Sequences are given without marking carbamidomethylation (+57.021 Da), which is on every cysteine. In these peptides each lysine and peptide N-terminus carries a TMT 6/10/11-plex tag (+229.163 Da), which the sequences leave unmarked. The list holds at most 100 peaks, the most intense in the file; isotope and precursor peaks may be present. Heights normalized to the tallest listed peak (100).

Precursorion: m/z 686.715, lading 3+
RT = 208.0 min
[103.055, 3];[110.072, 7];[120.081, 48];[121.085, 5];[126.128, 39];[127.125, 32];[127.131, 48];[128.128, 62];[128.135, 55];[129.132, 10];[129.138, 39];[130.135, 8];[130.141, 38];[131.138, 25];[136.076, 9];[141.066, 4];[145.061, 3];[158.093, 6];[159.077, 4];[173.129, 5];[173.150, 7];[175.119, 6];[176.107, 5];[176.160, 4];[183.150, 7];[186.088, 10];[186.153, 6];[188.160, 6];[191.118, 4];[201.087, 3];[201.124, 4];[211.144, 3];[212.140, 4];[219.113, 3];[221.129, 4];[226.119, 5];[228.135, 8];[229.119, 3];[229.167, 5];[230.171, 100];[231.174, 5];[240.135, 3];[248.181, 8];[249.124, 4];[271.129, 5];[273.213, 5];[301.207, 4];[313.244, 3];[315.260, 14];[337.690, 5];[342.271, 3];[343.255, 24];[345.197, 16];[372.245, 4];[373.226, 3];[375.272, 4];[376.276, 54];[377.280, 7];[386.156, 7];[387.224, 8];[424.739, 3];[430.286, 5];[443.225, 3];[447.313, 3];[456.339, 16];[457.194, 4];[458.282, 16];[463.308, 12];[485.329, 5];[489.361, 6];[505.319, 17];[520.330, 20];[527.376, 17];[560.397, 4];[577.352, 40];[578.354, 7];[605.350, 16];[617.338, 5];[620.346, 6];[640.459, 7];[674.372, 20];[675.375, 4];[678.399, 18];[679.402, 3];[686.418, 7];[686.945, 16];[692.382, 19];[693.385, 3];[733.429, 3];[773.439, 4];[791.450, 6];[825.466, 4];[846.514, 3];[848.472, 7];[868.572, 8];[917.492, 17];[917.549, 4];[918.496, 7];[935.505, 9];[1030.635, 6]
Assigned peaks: 230.171 = cleaved tag; 128.128 = reporter ion; 128.135 = reporter ion; 376.276 = y1; 127.131 = reporter ion; 120.081 = Imm-F; 577.352 = y4; 129.138 = reporter ion; 126.128 = reporter ion; 130.141 = reporter ion; 127.125 = reporter ion; 131.138 = reporter ion; 520.330 = y3; 674.372 = b4-H2O; 692.382 = b4; 678.399 = y5; 917.492 = b7-H2O; 458.282 = b2; 605.350 = b3; 345.197 = b1; 463.308 = y2; 129.132 = reporter ion; 935.505 = b7; 130.135 = reporter ion; 848.472 = b6; 377.280 = y1 iso1; 578.354 = y4 iso1; 918.496 = b7-H2O iso1; 791.450 = b5; 231.174 = cleaved tag iso1; 121.085 = Imm-F iso1; 430.286 = a2; 825.466 = y6; 675.375 = b4-H2O iso1; 773.439 = b5-H2O; 693.385 = b4 iso1; 679.402 = y5 iso1
Hits:
  DLFSVGSINAFTGGSK - very high
Molecular formula: C87[13C]8H150N20[15N]2O28
Theoretical neutral mass: 2057.1199 Da
Bonds covered: 13 of 15
Stretches of unproven order: I8-A10
Probable co-eluting peptide: ILALLDEK [z=2] - 456.339 = b2; 505.319 = y2; 527.376 = b3; 620.346 = y3; 640.459 = b4; 733.429 = y4; 846.514 = y5; 868.572 = b6; 917.549 = y6; 1030.635 = y7

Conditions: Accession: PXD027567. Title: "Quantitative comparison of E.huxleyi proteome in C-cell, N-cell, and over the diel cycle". The analysed material came from Emiliania huxleyi. Protease: trypsin. The instrument in this experiment was Q Exactive HF; ions were fragmented by HCD.